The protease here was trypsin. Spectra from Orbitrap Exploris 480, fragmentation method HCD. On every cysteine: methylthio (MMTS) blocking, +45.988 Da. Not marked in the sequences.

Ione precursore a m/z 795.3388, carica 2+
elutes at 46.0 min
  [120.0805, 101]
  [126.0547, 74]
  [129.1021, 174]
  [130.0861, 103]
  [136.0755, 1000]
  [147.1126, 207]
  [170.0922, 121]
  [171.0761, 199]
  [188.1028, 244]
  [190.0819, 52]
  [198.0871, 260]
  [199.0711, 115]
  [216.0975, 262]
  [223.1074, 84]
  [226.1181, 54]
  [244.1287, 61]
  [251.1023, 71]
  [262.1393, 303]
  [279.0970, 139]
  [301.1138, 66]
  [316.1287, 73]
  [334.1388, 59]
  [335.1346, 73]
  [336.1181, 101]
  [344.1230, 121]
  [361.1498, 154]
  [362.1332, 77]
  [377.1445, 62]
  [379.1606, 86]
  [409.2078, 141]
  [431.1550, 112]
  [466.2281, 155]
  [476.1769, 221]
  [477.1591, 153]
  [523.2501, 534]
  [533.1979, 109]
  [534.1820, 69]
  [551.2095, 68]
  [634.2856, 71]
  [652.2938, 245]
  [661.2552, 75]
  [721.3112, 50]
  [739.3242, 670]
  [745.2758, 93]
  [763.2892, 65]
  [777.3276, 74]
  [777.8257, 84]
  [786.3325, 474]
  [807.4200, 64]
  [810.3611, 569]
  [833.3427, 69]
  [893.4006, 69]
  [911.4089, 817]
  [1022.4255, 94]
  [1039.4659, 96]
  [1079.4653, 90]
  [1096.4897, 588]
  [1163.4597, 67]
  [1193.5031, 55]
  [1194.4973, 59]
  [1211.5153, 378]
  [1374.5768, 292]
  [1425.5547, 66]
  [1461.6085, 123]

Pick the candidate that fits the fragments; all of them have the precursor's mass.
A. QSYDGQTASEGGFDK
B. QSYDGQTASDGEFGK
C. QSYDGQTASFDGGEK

Answer A: QSYDGQTASEGGFDK. The b and y ions that match come to 17 for A, 13 for B and 13 for C.

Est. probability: 0.99
Identified fragments:
136.0755 → imm(Y)
911.4089 → y9
739.3242 → y7
1096.4897 → y11
810.3611 → y8
523.2501 → y5
786.3325 → p-H2O(2+)
1211.5153 → y12
262.1393 → y2
1374.5768 → y13
216.0975 → b2
198.0871 → b2-H2O
652.2938 → y6
188.1028 → a2
476.1769 → b4-H2O
147.1126 → y1
129.1021 → y1-H2O
466.2281 → y4
361.1498 → b3-H2O
477.1591 → b4-NH3
409.2078 → y3
279.0970 → internal YD
1461.6085 → y14
199.0711 → b2-NH3
533.1979 → b5-H2O
130.0861 → y1-NH3
336.1181 → internal YDG
120.0805 → imm(F)
1039.4659 → y10
1079.4653 → y11-NH3
379.1606 → b3
223.1074 → internal SY-CO
362.1332 → b3-NH3
661.2552 → b6-H2O
251.1023 → internal SY
634.2856 → y6-H2O
893.4006 → y9-H2O
534.1820 → b5-NH3
833.3427 → b8-H2O
551.2095 → b5
1163.4597 → b12-H2O
1425.5547 → b14-H2O
301.1138 → internal DGQ
763.2892 → b7-NH3
377.1445 → internal GGFD
244.1287 → y2-H2O
1194.4973 → y12-NH3
1193.5031 → y12-H2O
721.3112 → y7-H2O